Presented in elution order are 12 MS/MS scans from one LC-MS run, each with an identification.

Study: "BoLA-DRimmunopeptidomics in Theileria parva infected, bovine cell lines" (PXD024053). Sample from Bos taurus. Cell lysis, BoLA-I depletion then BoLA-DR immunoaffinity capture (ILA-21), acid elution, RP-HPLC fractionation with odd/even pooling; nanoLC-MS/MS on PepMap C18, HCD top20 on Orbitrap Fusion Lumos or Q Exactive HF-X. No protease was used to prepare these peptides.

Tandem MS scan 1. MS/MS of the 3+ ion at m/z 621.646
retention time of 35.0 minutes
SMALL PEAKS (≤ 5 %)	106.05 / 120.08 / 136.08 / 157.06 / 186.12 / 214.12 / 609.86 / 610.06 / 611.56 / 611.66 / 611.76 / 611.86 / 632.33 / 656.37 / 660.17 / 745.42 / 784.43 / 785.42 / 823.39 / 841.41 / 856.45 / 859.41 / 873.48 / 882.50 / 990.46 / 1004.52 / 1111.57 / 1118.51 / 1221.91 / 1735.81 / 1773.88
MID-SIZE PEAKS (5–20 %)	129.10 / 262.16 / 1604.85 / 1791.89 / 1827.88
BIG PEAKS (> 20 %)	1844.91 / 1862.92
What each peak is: p = 1862.92, y13 = 1604.85, y6 = 745.42, y7 = 873.48, b7 = 859.41, b7-H2O = 841.41, b13++ = 823.39, b8 = 990.46, y5 = 632.33, b14 = 1773.88, y8 = 1004.52, b9 = 1118.51, y7-NH3 = 856.45
Putative IDs:
  EEERITTMQLEREKA (prob. 90%)
Modified residues: none; Intensity explained: 57%; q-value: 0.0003; Protein match: Eukaryotic translation initiation factor 3 subunit A (EIF3A, A0AAA9S6A7); Location: 729-743

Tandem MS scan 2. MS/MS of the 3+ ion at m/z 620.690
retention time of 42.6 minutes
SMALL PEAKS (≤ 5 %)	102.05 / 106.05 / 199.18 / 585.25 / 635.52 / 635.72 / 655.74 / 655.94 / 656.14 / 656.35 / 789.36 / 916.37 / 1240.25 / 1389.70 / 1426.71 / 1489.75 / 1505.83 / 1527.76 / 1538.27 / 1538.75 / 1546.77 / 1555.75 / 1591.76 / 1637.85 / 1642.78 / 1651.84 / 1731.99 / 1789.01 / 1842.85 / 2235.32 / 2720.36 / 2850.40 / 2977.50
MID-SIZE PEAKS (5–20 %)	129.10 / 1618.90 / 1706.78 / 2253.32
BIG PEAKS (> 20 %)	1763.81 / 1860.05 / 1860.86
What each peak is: p = 1860.05, y13 = 1618.90, y12 = 1505.83, y14 = 1731.99, immonium E = 102.05, y15 = 1789.01
Putative IDs:
  AGLLELKIEKTMKEKE (prob. 90%)
Modified residues: none; Intensity explained: 14%; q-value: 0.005; Protein match: Tax1-binding protein 1 homolog (TAX1BP1, Q2KJE0); Location: 147-162

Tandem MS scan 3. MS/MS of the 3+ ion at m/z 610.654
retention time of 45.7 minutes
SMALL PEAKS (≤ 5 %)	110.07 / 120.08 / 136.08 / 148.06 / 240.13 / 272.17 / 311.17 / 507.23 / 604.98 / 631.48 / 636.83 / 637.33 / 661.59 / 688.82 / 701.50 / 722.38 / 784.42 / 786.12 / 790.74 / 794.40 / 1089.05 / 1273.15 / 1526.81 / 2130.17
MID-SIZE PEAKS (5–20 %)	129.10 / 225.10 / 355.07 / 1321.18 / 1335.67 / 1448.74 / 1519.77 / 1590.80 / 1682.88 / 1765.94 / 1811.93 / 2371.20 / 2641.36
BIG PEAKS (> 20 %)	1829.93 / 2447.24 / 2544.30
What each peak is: p = 1829.93, b15 = 1682.88, y14 = 1590.80, y12 = 1448.74, y13 = 1519.77, y11 = 1335.67, y14-CH4SO = 1526.81, b2 = 240.13, y1 = 148.06, b14++ = 784.42, b3 = 311.17, p-NH3+++ = 604.98
Putative IDs:
  (-17.03)-QKAAIQALRKM(+15.99)ELSDE (prob. 90%)
Modified residues: cyclisation to pyroglutamate on the N-terminus and oxidation on M11; Intensity explained: 51%; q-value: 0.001; Protein match: Apolipoprotein B (APOB, E1BNR0); Location: 521-536

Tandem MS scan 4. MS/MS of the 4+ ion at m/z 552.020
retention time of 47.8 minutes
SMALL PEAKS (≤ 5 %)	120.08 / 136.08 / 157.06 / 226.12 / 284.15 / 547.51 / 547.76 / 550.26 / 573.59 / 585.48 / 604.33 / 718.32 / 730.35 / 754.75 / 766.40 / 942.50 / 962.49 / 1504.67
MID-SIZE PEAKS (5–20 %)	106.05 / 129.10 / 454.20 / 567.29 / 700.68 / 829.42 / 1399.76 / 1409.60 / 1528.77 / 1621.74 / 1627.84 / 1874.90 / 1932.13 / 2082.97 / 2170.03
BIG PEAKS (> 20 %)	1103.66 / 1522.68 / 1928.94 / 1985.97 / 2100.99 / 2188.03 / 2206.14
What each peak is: b17 = 1985.97, y13-NH3 = 1522.68, b16 = 1928.94, b13 = 1528.77, b5 = 567.29, b4 = 454.20, b14 = 1627.84, y12-NH3 = 1409.60, y1 = 106.05, b18+++ = 700.68, b18-NH3 = 2082.97, y14-NH3 = 1621.74, p-H2O++++ = 547.51, b2 = 226.12, immonium F = 120.08, b5-NH3 = 550.26, p-NH3++++ = 547.76
Putative IDs:
  PQNNLVIFHRGDHVWDGNS (prob. 90%)
Modified residues: none; Intensity explained: 43%; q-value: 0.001; Protein match: Peptidyl-glycine alpha-amidating monooxygenase (PAM, P10731); Location: 521-539

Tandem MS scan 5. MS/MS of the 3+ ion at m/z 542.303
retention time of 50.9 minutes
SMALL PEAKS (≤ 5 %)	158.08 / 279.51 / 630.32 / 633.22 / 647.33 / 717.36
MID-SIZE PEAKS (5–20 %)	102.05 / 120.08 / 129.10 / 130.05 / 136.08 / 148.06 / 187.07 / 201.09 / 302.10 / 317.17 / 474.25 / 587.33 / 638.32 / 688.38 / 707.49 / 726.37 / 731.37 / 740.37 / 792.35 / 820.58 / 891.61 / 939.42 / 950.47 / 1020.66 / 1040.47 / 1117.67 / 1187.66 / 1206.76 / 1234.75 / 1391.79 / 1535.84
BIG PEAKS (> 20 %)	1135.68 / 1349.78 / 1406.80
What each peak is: b10 = 1135.68, b12 = 1349.78, b13 = 1406.80, b11 = 1234.75, b6 = 707.49, b7 = 820.58, y14-NH3++ = 726.37, b14 = 1535.84, immonium E = 102.05, b9 = 1020.66, int GE = 187.07, b8 = 891.61, b10-H2O = 1117.67, y2-H2O = 201.09, int DGE = 302.10, a11 = 1206.76
Putative IDs:
  RKPLVIIAEDVDGEA (prob. 99%)
Modified residues: none; Intensity explained: 58%; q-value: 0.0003; Protein match: 60 kDa heat shock protein, mitochondrial (HSPD1, P31081); Location: 268-282
Likely co-fragmented peptide: MRSVITFDKGGTWE, charge 3, m/z 542.94; its peaks: y1 = 148.06, b4 = 474.25, b5 = 587.33, b6 = 688.38, y7 = 792.35, y8 = 939.42, b8 = 950.47, y9 = 1040.47

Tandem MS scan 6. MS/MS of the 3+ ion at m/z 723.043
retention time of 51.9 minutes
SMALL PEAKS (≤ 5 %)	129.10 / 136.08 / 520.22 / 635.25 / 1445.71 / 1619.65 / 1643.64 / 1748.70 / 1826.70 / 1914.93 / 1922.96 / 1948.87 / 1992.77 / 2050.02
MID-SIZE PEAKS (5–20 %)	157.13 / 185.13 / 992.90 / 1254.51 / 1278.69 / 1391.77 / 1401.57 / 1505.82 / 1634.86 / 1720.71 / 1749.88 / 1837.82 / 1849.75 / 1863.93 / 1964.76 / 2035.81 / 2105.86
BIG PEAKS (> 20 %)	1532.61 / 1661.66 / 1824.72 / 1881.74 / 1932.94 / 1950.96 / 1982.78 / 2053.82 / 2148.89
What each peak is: b17-H2O = 1932.94, b17 = 1950.96, b12 = 1391.77, b15 = 1749.88, b13 = 1505.82, b16 = 1863.93, b14 = 1634.86, b11 = 1278.69, a17 = 1922.96, b18 = 2050.02
Putative IDs:
  NRPNRLIVDEAINEDNSVV (prob. 90%)
Modified residues: none; Intensity explained: 30%; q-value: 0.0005; Protein match: Transitional endoplasmic reticulum ATPase (VCP, Q3ZBT1); Location: 21-39

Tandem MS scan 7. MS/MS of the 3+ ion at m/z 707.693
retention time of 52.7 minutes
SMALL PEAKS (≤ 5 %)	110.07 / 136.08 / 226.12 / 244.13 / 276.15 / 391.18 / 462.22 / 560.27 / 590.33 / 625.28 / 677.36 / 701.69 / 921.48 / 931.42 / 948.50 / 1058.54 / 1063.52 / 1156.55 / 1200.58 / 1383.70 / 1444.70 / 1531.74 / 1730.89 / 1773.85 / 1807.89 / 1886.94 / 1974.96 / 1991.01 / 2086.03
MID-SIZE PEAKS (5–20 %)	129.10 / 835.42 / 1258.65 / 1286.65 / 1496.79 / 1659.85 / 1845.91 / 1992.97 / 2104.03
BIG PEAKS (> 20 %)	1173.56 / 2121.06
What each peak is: p = 2121.06, b10 = 1173.56, b11 = 1286.65, y7 = 835.42, b16 = 1845.91, y17 = 1992.97, b13 = 1496.79, a11 = 1258.65, b14 = 1659.85, y10 = 1200.58, b8 = 921.48, y9 = 1063.52, b12 = 1383.70, b9 = 1058.54, b15 = 1730.89, y15 = 1807.89, y17-H2O = 1974.96, y8 = 948.50, y2 = 276.15, int PIYAD = 560.27, y5 = 625.28, immonium H = 110.07, b6 = 677.36, y12 = 1444.70, int DK = 244.13, y3 = 391.18, p-H2O+++ = 701.69, immonium Y = 136.08, y4 = 462.22, y13 = 1531.74, b5 = 590.33
Putative IDs:
  KGQYISPFHDIPIYADKE (prob. 99%)
Modified residues: none; Intensity explained: 87%; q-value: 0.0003; Protein match: Inorganic pyrophosphatase (PPA1, P37980); Location: 25-42

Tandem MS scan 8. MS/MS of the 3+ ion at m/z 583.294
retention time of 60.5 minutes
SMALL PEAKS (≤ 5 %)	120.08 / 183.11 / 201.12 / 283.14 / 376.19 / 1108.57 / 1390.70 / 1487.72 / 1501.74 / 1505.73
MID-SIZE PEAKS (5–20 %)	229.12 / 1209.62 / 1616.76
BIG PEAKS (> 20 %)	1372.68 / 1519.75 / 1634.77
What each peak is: y13 = 1634.77, y12 = 1519.75, y11 = 1372.68, y10 = 1209.62, b2 = 229.12, y13-H2O = 1616.76, a2 = 201.12, immonium F = 120.08, y9 = 1108.57, y12-H2O = 1501.74, b3 = 376.19
Putative IDs:
  IDFYTSITRARFEE (prob. 90%)
Modified residues: none; Intensity explained: 98%; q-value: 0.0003

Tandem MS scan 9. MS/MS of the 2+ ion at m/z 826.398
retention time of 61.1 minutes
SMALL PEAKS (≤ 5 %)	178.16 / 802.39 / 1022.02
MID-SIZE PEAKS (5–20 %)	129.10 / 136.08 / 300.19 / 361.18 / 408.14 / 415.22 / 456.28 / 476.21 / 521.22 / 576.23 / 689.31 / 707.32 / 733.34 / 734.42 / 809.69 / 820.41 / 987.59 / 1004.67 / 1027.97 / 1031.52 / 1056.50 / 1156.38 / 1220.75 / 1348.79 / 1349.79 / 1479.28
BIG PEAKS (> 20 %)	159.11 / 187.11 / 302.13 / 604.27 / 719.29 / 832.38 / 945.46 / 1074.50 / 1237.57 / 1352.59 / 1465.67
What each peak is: y11 = 1352.59, y9 = 1074.50, y6 = 719.29, y8 = 945.46, y7 = 832.38, y10 = 1237.57, y12 = 1465.67, b2 = 187.11, a2 = 159.11, y5 = 604.27, b4 = 415.22, y3 = 361.18, b7 = 820.41, int IDYE = 521.22, b6-H2O = 689.31, b6 = 707.32, immonium Y = 136.08, y9-H2O = 1056.50, int DYE = 408.14, y4 = 476.21, b3 = 300.19, y12++ = 733.34, b7-H2O = 802.39
Putative IDs:
  SVIDYELIDQDARD (prob. 99%)
Modified residues: none; Intensity explained: 82%; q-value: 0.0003; Protein match: Annexin A2 (ANXA2, P04272); Location: 184-197

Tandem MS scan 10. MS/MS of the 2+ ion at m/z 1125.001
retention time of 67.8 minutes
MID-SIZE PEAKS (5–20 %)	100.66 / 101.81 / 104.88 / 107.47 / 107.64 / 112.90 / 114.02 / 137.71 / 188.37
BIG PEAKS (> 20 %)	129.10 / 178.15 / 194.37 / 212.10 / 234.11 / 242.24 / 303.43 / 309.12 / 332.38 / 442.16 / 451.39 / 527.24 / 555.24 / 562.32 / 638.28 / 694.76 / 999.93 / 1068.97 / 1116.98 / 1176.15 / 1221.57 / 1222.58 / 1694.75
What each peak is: y14 = 1694.75, b4 = 442.16, b5 = 555.24, y10 isotope = 1222.58, y10 = 1221.57, y2 = 234.11, b17-NH3++ = 999.93, y5 = 562.32, b6-H2O = 638.28, a5 = 527.24, b2 = 212.10, b3-H2O = 309.12
Putative IDs:
  NPDDITNEEYGEFYKSLTN (prob. 90%)
Modified residues: none; Intensity explained: 51%; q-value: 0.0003; Protein match: Heat shock protein HSP 90-alpha (HSP90AA1, Q76LV2); Location: 301-319

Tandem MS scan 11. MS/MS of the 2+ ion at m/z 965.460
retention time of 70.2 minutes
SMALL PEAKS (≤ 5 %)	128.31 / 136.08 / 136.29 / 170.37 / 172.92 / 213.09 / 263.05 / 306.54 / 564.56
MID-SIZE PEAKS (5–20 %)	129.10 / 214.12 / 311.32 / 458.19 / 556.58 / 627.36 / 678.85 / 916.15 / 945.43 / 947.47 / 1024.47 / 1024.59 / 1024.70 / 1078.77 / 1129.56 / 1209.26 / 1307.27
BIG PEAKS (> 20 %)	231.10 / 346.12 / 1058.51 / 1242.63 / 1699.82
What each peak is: y2 = 231.10, b15 = 1699.82, b9 = 1058.51, b11 = 1242.63, y3 = 346.12, b8 = 945.43, b10 = 1129.56, int NVED = 458.19, int NV = 214.12, b12++ = 678.85, y2-H2O = 213.09
Putative IDs:
  EGETDWKVIAINVEDPD (prob. 90%)
Modified residues: none; Intensity explained: 69%; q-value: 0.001; Protein match: Inorganic pyrophosphatase (PPA1, P37980); Location: 149-165

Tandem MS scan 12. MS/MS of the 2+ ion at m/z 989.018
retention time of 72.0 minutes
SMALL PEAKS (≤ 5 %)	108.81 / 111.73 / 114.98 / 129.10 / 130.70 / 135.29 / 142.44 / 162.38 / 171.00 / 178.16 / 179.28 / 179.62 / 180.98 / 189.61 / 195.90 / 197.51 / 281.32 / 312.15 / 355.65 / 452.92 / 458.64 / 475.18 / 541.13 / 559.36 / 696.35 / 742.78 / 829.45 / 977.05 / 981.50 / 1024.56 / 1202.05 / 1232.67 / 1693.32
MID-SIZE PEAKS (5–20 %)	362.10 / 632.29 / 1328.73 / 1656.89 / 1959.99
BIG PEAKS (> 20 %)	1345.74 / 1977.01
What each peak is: p = 1977.01, b12 = 1345.74, y6 = 632.29, b15 = 1656.89, b3 = 362.10, b4 = 475.18, int PVD = 312.15
Putative IDs:
  DDMISTLKKISIPVDTSN (prob. 90%)
Modified residues: none; Intensity explained: 63%; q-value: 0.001; Protein match: T-complex protein 1 subunit gamma (CCT3, Q3T0K2); Location: 131-148